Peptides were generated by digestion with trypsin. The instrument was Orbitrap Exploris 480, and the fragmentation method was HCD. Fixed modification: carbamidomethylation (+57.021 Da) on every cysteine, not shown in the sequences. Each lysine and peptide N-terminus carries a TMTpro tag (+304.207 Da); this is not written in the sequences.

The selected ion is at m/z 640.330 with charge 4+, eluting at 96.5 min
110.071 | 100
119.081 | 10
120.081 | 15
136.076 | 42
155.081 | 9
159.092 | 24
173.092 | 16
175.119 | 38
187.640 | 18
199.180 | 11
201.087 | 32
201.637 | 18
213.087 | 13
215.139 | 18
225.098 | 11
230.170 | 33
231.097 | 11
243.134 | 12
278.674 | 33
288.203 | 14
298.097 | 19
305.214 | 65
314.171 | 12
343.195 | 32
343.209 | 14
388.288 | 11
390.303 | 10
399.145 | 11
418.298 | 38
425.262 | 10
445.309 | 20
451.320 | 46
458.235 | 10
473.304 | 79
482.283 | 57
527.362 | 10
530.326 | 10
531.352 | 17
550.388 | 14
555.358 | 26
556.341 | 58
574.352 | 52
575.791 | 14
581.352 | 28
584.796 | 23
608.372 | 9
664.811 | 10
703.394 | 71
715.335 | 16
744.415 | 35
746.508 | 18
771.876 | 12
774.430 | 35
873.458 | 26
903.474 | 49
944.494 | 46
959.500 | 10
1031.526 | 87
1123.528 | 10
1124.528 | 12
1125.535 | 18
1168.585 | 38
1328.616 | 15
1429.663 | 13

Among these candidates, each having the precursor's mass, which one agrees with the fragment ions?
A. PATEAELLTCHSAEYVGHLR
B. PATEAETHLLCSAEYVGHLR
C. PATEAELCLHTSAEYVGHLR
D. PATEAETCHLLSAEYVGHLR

PATEAELLTCHSAEYVGHLR, option A.

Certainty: high, 99%
Fragment ions:
y1	175.12
y2	288.20
y3	425.26
y4	482.28
y5	581.35
y6	744.42
y7	873.46
y8	944.49
y9	1031.53
y10	1168.59
y10++	584.80
y11	1328.62
y11++	664.81
y12	1429.66
y12++	715.34
y13++	771.88
b2	473.30
b3	574.35
b4	703.39
b5	774.43
b6	903.47
y10-H2O++	575.79
b3-H2O	556.34
a2	445.31
internal-AT-H2O	155.08
internal-AT	173.09
internal-EA	201.09
internal-TE-H2O	213.09
internal-LT	215.14
internal-HS	225.10
internal-TE	231.10
internal-EL	243.13
internal-CH	298.10
internal-AEL	314.17
internal-TCH	399.15
H immonium	110.07
Y immonium	136.08
intact tag	305.21